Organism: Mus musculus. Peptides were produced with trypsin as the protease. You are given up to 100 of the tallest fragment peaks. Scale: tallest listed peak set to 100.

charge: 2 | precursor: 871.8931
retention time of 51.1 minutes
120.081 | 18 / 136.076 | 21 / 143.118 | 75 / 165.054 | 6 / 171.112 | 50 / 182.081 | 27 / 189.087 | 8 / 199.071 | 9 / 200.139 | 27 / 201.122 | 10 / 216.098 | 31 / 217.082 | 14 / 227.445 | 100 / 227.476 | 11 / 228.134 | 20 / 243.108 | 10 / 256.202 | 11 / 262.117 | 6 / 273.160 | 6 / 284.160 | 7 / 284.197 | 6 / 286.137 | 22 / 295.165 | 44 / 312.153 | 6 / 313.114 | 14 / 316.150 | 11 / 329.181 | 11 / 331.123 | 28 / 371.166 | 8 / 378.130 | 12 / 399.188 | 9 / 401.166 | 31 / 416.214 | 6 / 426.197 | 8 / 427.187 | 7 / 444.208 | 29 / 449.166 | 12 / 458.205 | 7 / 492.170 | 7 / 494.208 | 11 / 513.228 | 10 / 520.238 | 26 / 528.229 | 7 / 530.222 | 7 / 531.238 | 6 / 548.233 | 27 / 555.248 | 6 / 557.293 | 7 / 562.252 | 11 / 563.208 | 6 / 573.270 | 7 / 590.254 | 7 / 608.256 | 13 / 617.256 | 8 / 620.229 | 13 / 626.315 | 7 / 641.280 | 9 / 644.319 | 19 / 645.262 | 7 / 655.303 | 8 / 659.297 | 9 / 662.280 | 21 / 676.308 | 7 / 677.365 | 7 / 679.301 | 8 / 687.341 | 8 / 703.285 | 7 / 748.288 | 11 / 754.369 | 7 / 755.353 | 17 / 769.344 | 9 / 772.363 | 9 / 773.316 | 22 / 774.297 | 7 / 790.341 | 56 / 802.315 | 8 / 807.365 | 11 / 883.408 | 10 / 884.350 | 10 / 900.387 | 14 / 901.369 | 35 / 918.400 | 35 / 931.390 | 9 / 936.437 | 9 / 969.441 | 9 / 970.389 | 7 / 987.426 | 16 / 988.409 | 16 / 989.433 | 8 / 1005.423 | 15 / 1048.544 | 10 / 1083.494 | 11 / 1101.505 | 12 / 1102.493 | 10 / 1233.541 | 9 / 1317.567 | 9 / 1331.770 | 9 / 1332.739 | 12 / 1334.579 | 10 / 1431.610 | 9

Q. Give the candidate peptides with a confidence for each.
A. AVDDFNQQSLDTNLY, probability 99%

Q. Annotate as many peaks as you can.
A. 182.081: y(1), 295.165: y(2), 171.112: b(2), 286.137: b(3), 401.166: b(4), 548.233: b(5), 662.280: b(6), 790.341: b(7), 918.400: b(8), 1005.423: b(9), 1233.541: b(11), 1334.579: b(12), 608.256: y(5)-NH3, 936.437: y(8)-NH3, 530.222: b(5)-H2O, 645.262: b(6)-NH3, 773.316: b(7)-NH3, 900.387: b(8)-H2O, 901.369: b(8)-NH3, 987.426: b(9)-H2O, 988.409: b(9)-NH3, 1317.567: b(12)-NH3, 1431.610: b(13)-NH3, 143.118: a(2), 520.238: a(5), 189.087: int DT-CO, 199.071: int DT-H2O, 200.139: int NL-CO, 201.122: int SL, 216.098: int QS, 217.082: int DT, 228.134: int NL, 243.108: int NQ, 262.117: int FN, 313.114: int DTN-H2O, 316.150: int SLD, 329.181: int QSL, 331.123: int DTN, 371.166: int NQQ, 378.130: int DDF, 444.208: int QSLD, 492.170: int DDFN, 120.081: imm(F), 136.076: imm(Y)

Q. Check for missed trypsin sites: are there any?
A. None.

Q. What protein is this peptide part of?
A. Cathelicidin antimicrobial peptide (Camp, P51437), residues 39 to 53; number of other genes with the same peptide: 1.

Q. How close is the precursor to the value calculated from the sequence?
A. m/z calculated: 871.8970. Resulting error: -4.5 ppm.